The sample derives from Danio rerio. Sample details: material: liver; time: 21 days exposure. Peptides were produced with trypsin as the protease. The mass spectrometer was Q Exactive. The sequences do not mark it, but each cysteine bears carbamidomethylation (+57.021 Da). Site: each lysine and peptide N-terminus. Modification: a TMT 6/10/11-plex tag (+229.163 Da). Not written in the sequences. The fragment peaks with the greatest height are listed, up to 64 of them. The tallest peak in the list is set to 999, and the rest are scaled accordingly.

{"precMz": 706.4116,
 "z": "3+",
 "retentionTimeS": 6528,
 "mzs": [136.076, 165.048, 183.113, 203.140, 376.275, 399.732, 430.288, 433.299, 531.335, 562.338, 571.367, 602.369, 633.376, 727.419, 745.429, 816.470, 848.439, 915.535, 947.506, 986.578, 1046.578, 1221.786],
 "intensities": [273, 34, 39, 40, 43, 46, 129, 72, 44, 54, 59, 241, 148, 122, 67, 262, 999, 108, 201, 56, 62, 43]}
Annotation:
376.275 → y1
430.288 → a2
433.299 → y2
562.338 → y3
571.367 → b3
633.376 → y4
727.419 → b5-H2O
745.429 → b5
816.470 → b6
915.535 → b7
986.578 → b8
Proposed sequence: EVISSAVAQVTAVAEGK
Assignment confidence: 0.99
Mods: only the fixed ones
Formula: C87[13C]8H163N21[15N]2O30
Theoretical neutral mass: 2116.2145 Da
Matched intensity: 36%
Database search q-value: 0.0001
Protein: Ubiquinol-cytochrome c reductase core protein 2a (uqcrc2a, F1QJE0)
Species: Danio rerio